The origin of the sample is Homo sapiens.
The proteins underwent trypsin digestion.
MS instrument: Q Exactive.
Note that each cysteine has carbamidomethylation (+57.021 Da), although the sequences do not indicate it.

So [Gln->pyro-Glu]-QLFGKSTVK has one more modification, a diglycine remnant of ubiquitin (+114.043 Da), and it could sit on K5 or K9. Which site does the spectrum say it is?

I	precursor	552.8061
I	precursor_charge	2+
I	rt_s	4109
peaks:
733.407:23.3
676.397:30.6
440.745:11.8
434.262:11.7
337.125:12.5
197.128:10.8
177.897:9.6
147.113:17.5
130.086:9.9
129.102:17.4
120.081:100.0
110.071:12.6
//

ion(s): y(1) at 147.113 and y(4) at 434.262 | fits: K5 | does not fit: K9. Modified at K5: [Gln->pyro-Glu]-QLFGK[GG]STVK.

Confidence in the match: secure, 99%
Annotated peaks:
| m/z | ion |
|---|---|
| 120.08 | imm(F) |
| 129.10 | y(1)-H2O |
| 130.09 | y(1)-NH3 |
| 147.11 | y(1) |
| 197.13 | a(2) |
| 434.26 | y(4) |
| 440.75 | y(7)^2 |
| 676.40 | y(5) |
| 733.41 | y(6) |